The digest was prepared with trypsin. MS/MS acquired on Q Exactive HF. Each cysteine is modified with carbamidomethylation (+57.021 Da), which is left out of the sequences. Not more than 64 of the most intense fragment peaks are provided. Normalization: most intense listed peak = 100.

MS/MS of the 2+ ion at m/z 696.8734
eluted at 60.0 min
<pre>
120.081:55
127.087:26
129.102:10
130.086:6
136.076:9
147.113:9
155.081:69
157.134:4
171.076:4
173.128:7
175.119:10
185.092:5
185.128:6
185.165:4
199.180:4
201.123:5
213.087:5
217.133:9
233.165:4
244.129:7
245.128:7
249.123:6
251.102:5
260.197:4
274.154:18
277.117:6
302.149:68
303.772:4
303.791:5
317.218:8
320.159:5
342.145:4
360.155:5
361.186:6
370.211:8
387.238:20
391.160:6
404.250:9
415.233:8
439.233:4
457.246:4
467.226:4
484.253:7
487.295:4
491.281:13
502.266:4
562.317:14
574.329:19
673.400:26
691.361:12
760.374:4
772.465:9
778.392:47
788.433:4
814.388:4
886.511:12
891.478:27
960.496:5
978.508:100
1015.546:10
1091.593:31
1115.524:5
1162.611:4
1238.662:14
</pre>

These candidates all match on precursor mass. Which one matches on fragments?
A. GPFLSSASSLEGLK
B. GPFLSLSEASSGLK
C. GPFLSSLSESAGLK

The answer is B.

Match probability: 0.99
Ion assignments: 147.113 (y1), 260.197 (y2), 317.218 (y3), 404.250 (y4), 491.281 (y5), 562.317 (y6), 691.361 (y7), 778.392 (y8), 891.478 (y9), 978.508 (y10), 1091.593 (y11), 1238.662 (y12), 155.081 (b2), 302.149 (b3), 415.233 (b4), 502.266 (b5), 129.102 (y1-H2O), 130.086 (y1-NH3), 960.496 (y10-H2O), 484.253 (b5-H2O), 127.087 (a2), 274.154 (a3), 387.238 (a4), 173.128 (LS-CO internal), 201.123 (LS internal), 217.133 (PF-CO internal), 245.128 (PF internal), 120.081 (F immonium)